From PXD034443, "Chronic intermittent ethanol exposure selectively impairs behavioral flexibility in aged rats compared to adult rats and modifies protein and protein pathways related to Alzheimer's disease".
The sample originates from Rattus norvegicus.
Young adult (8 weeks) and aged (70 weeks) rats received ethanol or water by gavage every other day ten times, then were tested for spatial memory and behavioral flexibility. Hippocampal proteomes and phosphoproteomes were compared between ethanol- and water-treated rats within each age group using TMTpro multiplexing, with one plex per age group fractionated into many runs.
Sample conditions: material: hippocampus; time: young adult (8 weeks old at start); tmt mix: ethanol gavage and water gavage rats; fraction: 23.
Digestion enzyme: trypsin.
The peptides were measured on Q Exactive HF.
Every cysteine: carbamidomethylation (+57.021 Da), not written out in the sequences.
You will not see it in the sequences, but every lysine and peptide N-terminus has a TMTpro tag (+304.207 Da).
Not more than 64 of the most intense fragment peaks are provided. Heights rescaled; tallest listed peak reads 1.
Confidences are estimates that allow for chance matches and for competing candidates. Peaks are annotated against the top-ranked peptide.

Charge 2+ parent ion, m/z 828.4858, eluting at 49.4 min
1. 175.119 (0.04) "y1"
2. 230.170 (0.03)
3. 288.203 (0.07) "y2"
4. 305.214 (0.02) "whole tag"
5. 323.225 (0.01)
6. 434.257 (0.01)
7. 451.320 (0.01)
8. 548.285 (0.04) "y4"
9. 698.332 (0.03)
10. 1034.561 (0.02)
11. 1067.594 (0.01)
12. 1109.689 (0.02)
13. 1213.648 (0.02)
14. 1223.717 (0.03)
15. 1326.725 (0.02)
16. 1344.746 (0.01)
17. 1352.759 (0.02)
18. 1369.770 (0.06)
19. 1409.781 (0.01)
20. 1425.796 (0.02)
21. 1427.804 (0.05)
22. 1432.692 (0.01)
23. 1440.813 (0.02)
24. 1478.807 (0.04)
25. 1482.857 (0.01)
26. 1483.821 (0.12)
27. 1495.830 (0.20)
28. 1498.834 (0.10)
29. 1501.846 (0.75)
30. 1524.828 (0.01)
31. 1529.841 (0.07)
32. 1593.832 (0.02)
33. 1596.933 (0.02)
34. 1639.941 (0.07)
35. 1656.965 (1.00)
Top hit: KELEMEIR (more likely than not, 80%)
Precursor neutral mass: 1654.957 Da